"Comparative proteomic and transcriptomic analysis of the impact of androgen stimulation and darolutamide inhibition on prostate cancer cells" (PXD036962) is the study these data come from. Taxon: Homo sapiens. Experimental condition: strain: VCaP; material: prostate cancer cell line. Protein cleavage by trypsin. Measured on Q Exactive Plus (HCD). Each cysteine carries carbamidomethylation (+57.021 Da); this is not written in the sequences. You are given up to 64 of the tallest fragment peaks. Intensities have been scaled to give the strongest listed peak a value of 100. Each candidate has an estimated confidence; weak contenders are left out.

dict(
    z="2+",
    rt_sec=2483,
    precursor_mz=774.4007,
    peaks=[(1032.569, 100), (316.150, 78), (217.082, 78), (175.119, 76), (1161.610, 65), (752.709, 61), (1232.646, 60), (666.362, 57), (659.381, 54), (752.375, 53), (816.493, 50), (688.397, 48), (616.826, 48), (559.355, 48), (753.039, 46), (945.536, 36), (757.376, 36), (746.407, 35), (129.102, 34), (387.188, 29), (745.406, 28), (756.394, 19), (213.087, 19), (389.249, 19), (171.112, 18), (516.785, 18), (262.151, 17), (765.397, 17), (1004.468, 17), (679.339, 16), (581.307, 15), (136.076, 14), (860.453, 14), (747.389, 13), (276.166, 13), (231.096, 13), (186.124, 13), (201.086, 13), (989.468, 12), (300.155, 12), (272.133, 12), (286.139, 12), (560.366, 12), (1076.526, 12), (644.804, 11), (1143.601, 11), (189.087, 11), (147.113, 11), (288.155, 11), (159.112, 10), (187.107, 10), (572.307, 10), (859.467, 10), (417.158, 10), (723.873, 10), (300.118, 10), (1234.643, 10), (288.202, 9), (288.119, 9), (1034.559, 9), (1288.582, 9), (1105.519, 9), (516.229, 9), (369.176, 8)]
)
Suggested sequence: TDVAESEKEGLLTR, probability 99%
Modifications: none
Elemental formula: C64H110N18O26
Cleavages seen: 12 of 13
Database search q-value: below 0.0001
Precursor neutral mass: 1546.787 Da
What each peak is: 171.11 [int VA], 175.12 [y1], 189.09 [a2], 201.09 [int AE], 217.08 [b2], 276.17 [y2], 286.14 [int DVA], 288.12 [int AES], 288.16 [a3], 300.16 [int VAE], 316.15 [b3], 369.18 [b4-H2O], 387.19 [b4], 389.25 [y3], 417.16 [int AESE], 516.23 [b5], 516.79 [y9++], 559.36 [y5], 572.31 [y10-H2O++], 581.31 [y10++], 616.83 [y11++], 666.36 [y12++], 688.40 [y6], 723.87 [y13++], 765.40 [precursor-H2O++], 816.49 [y7], 945.54 [y8], 1032.57 [y9], 1143.60 [y10-H2O], 1161.61 [y10], 1232.65 [y11]